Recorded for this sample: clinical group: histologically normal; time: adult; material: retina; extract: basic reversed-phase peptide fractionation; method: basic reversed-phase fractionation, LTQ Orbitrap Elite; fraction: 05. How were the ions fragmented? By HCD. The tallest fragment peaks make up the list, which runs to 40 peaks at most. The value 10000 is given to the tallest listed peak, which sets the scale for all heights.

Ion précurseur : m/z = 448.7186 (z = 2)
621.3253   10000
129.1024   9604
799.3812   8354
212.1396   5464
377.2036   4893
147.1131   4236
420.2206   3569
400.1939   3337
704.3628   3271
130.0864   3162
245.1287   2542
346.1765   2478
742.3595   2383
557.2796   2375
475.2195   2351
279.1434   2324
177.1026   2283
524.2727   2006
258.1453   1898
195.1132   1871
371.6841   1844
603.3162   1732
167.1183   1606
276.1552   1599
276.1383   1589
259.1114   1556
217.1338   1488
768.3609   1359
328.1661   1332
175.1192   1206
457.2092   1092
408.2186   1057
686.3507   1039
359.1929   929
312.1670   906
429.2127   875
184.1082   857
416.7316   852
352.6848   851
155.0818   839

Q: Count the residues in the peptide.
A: Length: 10 residues.

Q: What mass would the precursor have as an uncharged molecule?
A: 895.423 Da, obtained as 2 × (m/z − 1.00728).

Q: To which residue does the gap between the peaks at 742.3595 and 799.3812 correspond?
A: The step is 57.0217; glycine (G) has residue mass 57.0215 and matches it.

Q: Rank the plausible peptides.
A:
1) PGGGAHGSTR - 98%

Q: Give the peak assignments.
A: 799.3812 (y(9)) | 420.2206 (y(4)) | 400.1939 (y(9)++) | 346.1765 (y(3)-NH3) | 742.3595 (y(8)) | 557.2796 (y(5)) | 279.1434 (y(5)++) | 371.6841 (y(8)++) | 175.1192 (y(1)) | 184.1082 (a(3)) | 155.0818 (b(2))